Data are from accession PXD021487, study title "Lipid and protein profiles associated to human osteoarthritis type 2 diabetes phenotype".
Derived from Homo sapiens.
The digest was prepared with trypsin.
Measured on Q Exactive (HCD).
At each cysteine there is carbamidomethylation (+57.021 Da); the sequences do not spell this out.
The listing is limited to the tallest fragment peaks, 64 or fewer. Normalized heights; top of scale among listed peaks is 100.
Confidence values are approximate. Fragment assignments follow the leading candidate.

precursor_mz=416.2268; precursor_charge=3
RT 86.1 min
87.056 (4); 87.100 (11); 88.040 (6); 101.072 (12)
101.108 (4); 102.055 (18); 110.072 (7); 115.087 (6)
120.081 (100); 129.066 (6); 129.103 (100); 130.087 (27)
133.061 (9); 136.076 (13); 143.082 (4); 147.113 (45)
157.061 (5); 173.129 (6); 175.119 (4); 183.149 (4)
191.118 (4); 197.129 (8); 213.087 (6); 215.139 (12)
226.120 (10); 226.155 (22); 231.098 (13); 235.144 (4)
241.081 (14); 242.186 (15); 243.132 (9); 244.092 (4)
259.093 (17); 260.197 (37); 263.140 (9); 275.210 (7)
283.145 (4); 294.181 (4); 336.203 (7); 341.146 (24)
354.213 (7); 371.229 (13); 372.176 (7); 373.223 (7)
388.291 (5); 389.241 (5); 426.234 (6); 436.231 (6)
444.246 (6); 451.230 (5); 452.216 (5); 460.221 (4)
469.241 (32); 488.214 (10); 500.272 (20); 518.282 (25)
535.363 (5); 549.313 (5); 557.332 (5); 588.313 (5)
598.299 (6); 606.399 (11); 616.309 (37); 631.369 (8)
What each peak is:
m/z 88.04: D immonium
m/z 101.07: Q immonium
m/z 101.11: a1
m/z 102.06: E immonium
m/z 120.08: F immonium
m/z 129.10: y1-H2O
m/z 130.09: y1-NH3
m/z 147.11: y1
m/z 215.14: internal LE-CO
m/z 226.12: b4-H2O++
m/z 226.16: b2
m/z 231.10: internal EE-CO
m/z 241.08: internal EE-H2O
m/z 242.19: y2-H2O
m/z 243.13: internal LE
m/z 244.09: internal QD
m/z 259.09: internal EE
m/z 260.20: y2
m/z 336.20: b3-H2O
m/z 341.15: internal PQD
m/z 354.21: b3
m/z 371.23: y3-H2O
m/z 372.18: internal LEE
m/z 389.24: y3
m/z 451.23: b4-H2O
m/z 452.22: b4-NH3
m/z 469.24: b4
m/z 488.21: internal PQDF
m/z 500.27: y4-H2O
m/z 518.28: y4
m/z 588.31: a5
m/z 598.30: b5-H2O
m/z 616.31: b5
m/z 631.37: y5
Rank 1: KPQDFLEELK
Confidence: very strong
Lower-ranked matches: none in contention
Modifications: none | Chemical formula: C57H91N13O18 | Monoisotopic mass: 1245.6605 Da | Precursor error: -1.5 ppm | Intensity explained: 78% | Bonds covered: 8 of 9 | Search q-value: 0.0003 | Protein: Thrombospondin-4 (THBS4, P35443) | Measured neutral mass: 1245.659 Da
Probable co-eluting peptide: KVESLQEEIAFLKK, 4+, precursor 416.24. Ions: y2 275.21, y3 388.29, b4 444.25, y4 535.36, b5 557.33, y5 606.40